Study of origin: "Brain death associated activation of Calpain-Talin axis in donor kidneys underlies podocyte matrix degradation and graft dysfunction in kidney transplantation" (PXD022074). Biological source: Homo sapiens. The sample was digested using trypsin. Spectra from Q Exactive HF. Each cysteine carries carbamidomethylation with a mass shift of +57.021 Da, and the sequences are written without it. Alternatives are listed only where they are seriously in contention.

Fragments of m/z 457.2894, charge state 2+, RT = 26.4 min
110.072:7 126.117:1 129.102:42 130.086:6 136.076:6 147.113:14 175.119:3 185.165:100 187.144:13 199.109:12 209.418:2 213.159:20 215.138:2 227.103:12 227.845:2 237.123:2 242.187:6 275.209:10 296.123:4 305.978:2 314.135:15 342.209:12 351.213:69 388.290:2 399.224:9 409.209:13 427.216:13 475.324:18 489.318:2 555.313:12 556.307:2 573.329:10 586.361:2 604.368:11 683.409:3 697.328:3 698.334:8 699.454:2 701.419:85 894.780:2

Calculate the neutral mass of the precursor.
912.564 Da, i.e. (m/z − 1.00728) × 2.

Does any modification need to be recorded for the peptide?
The answer is no.

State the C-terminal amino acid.
Residue: lysine (K).

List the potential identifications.
LVPESLKK
Certainty: very high, 99%

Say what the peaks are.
[(147.113, "y(1)"), (275.209, "y(2)"), (388.290, "y(3)"), (475.324, "y(4)"), (604.368, "y(5)"), (701.419, "y(6)"), (351.213, "y(6)^2+"), (213.159, "b(2)"), (129.102, "y(1)-H2O"), (130.086, "y(1)-NH3"), (586.361, "y(5)-H2O"), (683.409, "y(6)-H2O"), (342.209, "y(6)-H2O^2+"), (185.165, "a(2)"), (199.109, "internal PE-CO"), (227.103, "internal PE"), (242.187, "internal LK"), (296.123, "internal PES-H2O"), (314.135, "internal PES"), (427.216, "internal PESL"), (555.313, "internal PESLK")]